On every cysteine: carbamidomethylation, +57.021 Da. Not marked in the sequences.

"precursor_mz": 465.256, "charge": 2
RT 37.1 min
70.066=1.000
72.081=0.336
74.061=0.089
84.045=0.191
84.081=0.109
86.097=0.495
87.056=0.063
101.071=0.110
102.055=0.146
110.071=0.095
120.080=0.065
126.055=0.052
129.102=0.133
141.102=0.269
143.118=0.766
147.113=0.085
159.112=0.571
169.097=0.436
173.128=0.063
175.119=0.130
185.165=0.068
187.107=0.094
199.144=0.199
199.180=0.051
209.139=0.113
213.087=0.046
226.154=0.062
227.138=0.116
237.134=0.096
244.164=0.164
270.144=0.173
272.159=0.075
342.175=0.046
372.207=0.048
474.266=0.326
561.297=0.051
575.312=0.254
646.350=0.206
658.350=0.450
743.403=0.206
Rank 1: SVPATPTTR
ID confidence: 0.99
Other contenders: nothing close
Calculated mass: 928.4978 Da
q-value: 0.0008
Neutral mass: 928.497 Da
Identified fragments:
70.066 → imm. P
72.081 → imm. V
74.061 → imm. T
159.112 → a2
169.097 → b2-H2O
175.119 → y1
187.107 → b2
270.144 → internal PAT
372.207 → y7++
474.266 → y4
575.312 → y5
646.350 → y6
743.403 → y7

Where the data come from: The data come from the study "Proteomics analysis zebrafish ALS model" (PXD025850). In terms of species, the sample is from Danio rerio. The protease used was trypsin. Spectra were acquired on Q Exactive.